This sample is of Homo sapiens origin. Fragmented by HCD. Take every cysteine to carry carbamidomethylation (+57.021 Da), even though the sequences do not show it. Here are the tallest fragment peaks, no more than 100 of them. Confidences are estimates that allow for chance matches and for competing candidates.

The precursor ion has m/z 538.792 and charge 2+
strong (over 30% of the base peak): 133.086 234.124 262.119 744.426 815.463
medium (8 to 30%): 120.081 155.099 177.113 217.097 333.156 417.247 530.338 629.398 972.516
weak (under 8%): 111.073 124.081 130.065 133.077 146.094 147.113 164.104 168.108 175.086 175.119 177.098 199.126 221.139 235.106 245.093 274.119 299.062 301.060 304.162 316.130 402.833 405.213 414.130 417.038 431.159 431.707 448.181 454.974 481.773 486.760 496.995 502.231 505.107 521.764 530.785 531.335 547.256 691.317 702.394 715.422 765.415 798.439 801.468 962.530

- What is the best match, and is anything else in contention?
  NFADVLLER (99%)

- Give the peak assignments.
  175.119 -> y1, 304.162 -> y2, 417.247 -> y3, 629.398 -> y5, 744.426 -> y6, 815.463 -> y7, 962.530 -> y8, 481.773 -> y8 2+, 262.119 -> b2, 333.156 -> b3, 448.181 -> b4, 547.256 -> b5, 798.439 -> y7-NH3, 245.093 -> b2-NH3, 316.130 -> b3-NH3, 431.159 -> b4-NH3, 234.124 -> a2, 120.081 -> imm(F)

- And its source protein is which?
  PiggyBac transposable element-derived protein 1 (PGBD1, Q96JS3), residues 609 to 617.

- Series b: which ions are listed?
  b2, b3, b4 and b5.

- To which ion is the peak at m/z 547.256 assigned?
  You are looking at b5 at m/z 547.256, which corresponds to the first 5 residues (NFADV), charge 1+.